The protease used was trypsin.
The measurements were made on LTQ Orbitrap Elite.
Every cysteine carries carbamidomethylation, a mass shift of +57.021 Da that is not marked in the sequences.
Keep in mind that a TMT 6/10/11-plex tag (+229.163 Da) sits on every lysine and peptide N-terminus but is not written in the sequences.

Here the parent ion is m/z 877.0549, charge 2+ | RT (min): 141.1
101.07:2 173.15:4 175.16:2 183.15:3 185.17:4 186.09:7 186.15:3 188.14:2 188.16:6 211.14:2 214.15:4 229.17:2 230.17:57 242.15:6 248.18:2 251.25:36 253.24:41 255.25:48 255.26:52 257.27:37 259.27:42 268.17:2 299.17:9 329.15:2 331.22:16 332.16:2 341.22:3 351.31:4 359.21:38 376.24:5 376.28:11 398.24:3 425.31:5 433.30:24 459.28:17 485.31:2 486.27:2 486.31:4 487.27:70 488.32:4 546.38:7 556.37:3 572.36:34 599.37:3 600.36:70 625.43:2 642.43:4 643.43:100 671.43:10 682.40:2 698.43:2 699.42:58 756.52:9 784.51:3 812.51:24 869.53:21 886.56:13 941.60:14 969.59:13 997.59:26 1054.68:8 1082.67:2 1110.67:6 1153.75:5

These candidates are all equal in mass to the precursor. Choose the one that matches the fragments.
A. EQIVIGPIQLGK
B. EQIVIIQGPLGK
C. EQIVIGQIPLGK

Answer: C
How many b and y ions match? 12 for A, 13 for B and 16 for C.

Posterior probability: 0.99
Ions assigned: 376.28 is y1; 433.30 is y2; 546.38 is y3; 643.43 is y4; 756.52 is y5; 941.60 is y7; 1054.68 is y8; 1153.75 is y9; 359.21 is b1; 487.27 is b2; 600.36 is b3; 699.42 is b4; 812.51 is b5; 869.53 is b6; 997.59 is b7; 1110.67 is b8; 625.43 is y4-H2O; 682.40 is b4-NH3; 331.22 is a1; 459.28 is a2; 572.36 is a3; 671.43 is a4; 784.51 is a5; 969.59 is a7; 183.15 is int IP-CO; 186.09 is int GQ; 211.14 is int IP; 214.15 is int QI-CO; 242.15 is int QI; 268.17 is int PLG; 299.17 is int IGQ; 341.22 is int QIV; 398.24 is int VIGQ; 101.07 is imm(Q); 230.17 is whole tag